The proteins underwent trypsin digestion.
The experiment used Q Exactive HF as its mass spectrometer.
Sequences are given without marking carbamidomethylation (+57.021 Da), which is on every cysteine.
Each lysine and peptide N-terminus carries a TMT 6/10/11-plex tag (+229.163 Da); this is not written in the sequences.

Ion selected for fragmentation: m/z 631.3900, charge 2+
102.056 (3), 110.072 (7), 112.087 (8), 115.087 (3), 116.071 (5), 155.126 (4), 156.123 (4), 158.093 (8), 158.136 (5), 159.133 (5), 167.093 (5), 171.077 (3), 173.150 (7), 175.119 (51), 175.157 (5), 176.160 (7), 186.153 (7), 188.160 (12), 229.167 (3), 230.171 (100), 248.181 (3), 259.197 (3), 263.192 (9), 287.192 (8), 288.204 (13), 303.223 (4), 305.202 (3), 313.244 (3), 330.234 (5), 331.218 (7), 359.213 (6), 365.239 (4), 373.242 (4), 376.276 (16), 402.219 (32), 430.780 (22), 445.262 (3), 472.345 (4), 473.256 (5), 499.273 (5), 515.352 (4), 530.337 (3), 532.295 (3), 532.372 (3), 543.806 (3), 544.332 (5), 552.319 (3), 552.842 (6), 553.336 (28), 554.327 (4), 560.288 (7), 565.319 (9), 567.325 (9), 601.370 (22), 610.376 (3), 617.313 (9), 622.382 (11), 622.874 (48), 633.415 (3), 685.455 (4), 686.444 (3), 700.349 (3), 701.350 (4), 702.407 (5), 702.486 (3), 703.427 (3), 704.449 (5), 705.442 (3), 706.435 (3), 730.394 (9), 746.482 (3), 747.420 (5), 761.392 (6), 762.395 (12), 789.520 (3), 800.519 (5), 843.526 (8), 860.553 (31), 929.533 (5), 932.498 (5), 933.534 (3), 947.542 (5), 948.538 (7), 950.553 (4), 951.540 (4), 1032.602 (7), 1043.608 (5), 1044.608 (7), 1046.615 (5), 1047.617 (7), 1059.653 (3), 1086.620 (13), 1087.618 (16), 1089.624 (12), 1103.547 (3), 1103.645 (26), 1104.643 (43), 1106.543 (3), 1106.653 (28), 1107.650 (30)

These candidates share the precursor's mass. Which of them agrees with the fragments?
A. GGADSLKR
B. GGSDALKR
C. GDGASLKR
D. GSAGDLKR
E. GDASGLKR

Final answer: E, GDASGLKR. Number of matched b and y ions: 6 for A, 6 for B, 9 for C, 7 for D and 12 for E.

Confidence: 99%
Explained peaks: immonium R-NH3 (112.087), y1-NH3 (158.093), y1 (175.119), intact tag (230.171), a1 (259.197), b1 (287.192), b2 (402.219), y6^2 (430.780), a3 (445.262), b3 (473.256), y2-NH3 (515.352), a4 (532.295), b7^2 (544.332), b4 (560.288), b5 (617.313), prec-H2O^2 (622.382), prec-NH3^2 (622.874), y4-NH3 (685.455), y4 (702.486), b6 (730.394), y5 (789.520), y6-NH3 (843.526), y6 (860.553)